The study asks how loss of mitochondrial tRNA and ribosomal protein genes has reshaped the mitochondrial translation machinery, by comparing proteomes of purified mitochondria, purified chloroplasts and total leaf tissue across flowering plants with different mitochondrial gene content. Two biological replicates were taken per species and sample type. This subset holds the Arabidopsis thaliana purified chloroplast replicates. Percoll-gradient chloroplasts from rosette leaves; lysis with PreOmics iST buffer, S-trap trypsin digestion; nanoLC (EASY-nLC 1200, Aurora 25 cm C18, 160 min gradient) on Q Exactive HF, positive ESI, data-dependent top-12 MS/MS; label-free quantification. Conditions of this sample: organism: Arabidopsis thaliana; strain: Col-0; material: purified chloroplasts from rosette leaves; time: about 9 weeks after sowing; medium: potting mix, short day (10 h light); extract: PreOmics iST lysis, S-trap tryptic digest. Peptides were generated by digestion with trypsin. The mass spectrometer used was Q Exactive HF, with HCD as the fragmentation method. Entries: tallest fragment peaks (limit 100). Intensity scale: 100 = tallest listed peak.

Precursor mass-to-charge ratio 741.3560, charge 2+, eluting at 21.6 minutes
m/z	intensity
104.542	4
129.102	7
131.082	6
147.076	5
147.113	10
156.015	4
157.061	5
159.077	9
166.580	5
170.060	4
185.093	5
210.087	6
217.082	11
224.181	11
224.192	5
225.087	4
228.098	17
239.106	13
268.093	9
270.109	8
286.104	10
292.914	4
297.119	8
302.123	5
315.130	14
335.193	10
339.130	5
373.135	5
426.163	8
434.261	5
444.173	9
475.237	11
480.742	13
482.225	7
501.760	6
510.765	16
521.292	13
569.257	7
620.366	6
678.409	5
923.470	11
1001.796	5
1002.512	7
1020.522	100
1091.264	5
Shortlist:
- ASSSEPSESVSVSTK	0.90
Calculated monoisotopic mass: 1480.6893 Da
Bond coverage: 8 of 14
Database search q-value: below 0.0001
Observed mass: 1480.697 Da
Order not fixed by the main ion series: A1-S2, S3-E5, S7-S9, S13-T14
What each peak is:
129.10	y1-H2O
131.08	a2
147.11	y1
159.08	b2
185.09	int. PS
217.08	int. SE
228.10	b3-H2O
315.13	b4-H2O
335.19	y3
434.26	y4
444.17	b5-H2O
501.76	y10-H2O(2+)
510.77	y10(2+)
521.29	y5
620.37	y6
923.47	y9
1002.51	y10-H2O
1020.52	y10